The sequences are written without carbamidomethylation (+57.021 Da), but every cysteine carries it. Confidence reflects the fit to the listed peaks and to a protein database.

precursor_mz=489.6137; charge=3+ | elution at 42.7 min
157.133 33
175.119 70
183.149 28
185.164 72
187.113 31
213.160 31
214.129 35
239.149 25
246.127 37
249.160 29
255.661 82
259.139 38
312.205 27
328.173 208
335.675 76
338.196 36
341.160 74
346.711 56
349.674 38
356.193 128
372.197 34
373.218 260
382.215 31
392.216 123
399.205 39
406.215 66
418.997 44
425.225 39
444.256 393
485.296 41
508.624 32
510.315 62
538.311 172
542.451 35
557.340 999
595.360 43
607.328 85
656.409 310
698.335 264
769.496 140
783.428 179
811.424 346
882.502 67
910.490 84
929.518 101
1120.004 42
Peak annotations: 175.119 = y_1, 373.218 = y_3, 187.113 = y_3 2+, 444.256 = y_4, 557.340 = y_5, 656.409 = y_6, 769.496 = y_7, 929.518 = y_8, 214.129 = b_2, 328.173 = b_3, 425.225 = b_4, 538.311 = b_5, 698.335 = b_6, 349.674 = b_6 2+, 811.424 = b_7, 406.215 = b_7 2+, 910.490 = b_8, 259.139 = y_2-NH3, 356.193 = y_3-NH3, 341.160 = b_6-NH3 2+, 510.315 = a_5, 783.428 = a_7, 882.502 = a_8, 185.164 = int. LV-CO, 213.160 = int. LV
Candidate: GRNPLCLVLAPTR [99%]
Modifications: only the fixed ones
Monoisotopic mass: 1465.8188 Da
Precursor mass error: +0.4 ppm
Backbone bonds with an ion: 10 of 12
Observed mass: 1465.819 Da

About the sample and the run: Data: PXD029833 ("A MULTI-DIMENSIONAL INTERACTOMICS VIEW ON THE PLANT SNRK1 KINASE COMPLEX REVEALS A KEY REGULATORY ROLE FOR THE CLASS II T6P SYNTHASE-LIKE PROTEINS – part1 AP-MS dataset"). Sample source (organism): Arabidopsis thaliana. Protein digestion was performed with trypsin.